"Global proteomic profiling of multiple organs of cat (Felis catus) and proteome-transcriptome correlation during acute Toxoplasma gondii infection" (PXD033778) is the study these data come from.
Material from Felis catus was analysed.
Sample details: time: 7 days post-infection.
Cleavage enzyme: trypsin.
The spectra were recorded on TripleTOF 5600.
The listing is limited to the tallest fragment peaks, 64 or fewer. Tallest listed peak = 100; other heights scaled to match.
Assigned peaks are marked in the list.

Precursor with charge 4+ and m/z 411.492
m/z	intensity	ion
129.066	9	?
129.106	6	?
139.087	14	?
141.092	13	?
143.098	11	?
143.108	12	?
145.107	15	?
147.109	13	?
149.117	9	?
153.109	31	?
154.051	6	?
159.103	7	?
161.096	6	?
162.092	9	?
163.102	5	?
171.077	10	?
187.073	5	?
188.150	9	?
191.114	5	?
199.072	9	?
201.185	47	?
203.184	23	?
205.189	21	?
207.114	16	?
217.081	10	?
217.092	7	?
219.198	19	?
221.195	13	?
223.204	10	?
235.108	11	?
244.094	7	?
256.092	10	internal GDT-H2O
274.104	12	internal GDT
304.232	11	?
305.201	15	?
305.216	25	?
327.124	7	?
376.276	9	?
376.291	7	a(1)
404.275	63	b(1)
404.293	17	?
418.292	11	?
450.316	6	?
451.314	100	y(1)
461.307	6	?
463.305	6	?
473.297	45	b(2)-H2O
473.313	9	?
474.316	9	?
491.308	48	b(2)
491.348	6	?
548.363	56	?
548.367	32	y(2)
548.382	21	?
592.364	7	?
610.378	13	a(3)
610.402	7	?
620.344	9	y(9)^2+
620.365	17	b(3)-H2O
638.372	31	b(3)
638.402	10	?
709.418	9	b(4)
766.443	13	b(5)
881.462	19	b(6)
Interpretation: [iTRAQ8plex]-VSFAGDTIPK[iTRAQ8plex]
Reliability: 0.99
Monoisotopic mass: 1641.9551 Da | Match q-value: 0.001 | Measured neutral mass: 1641.939 Da | Residues whose order the peaks leave open: T7-I8